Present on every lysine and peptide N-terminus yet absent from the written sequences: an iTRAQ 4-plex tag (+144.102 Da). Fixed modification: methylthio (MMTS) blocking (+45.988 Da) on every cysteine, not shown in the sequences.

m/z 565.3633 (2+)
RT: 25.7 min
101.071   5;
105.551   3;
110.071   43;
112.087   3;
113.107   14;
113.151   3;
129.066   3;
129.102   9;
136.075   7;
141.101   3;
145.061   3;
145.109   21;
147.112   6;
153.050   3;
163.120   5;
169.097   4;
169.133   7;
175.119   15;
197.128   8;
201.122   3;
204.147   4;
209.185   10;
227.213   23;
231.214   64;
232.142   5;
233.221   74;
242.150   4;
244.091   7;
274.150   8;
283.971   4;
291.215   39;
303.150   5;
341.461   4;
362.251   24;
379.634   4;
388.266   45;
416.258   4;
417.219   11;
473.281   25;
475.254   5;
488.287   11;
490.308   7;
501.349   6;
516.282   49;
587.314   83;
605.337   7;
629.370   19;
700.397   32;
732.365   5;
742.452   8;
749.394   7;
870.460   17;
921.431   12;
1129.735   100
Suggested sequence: SAGGVLLPK [secure, 99%]
Mods: only the fixed ones
Monoisotopic mass: 1128.7110 Da
Precursor mass error: +0.9 ppm
Share of listed intensity explained: 23%
Observed mass: 1128.712 Da
Matched peaks: 291.215: y1 | 388.266: y2 | 501.349: y3 | 232.142: b1 | 417.219: b4 | 516.282: b5 | 629.370: b6 | 742.452: b7 | 204.147: a1 | 145.109: tag ion
Further peaks fit a co-eluting peptide: EIEAIAGDGSDQAK, 3+, precursor 564.63. Ions: 362.251: y2 | 490.308: y3 | 587.314: b4 | 605.337: y4 | 700.397: b5 | 921.431: y8

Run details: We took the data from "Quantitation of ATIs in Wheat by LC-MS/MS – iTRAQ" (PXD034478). Species in the dataset: Triticum aestivum and Triticum turgidum subsp. durum. Recorded for this sample: material: wholemeal flour (grain); extract: total extractable protein (50% 1-propanol, Tris-HCl, DTT), tryptic peptides; itraq mix: control cultivar (114, 116) and ATI-silenced line (115, 117). Protein digestion was performed with trypsin. MS used: Q Exactive HF.